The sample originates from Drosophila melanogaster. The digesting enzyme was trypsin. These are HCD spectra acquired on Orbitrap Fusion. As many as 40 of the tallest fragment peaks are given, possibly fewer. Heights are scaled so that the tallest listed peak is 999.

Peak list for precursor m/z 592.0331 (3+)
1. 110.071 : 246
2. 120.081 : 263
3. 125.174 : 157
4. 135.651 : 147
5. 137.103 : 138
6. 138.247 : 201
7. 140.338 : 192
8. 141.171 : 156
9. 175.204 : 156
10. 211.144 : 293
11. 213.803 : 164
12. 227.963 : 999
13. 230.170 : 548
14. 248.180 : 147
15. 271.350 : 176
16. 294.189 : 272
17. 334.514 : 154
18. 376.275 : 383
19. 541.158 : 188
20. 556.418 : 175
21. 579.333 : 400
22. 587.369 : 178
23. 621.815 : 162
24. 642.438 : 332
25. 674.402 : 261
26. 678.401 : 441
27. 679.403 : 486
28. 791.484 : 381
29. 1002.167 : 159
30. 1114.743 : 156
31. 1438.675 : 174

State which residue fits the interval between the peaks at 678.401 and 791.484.
Spacing 113.083 -> leucine or isoleucine (L/I), residue mass 113.084.

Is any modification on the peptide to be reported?
Yes, modified as follows: a TMT 6/10/11-plex tag on the N-terminus and a TMT 6/10/11-plex tag on K12.

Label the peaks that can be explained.
120.081 imm F
230.170 intact tag
294.189 y3^2
376.275 y1
579.333 b3
587.369 y3
674.402 y4
678.401 b4
791.484 b5

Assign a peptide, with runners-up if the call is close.
1) [+229.1629]-TTFVLPLVSPNK[+229.1629] [99%]

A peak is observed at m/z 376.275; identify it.
At m/z 376.275: y1, corresponding to the last residue (K), charge 1+.

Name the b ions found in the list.
b3, b4 and b5.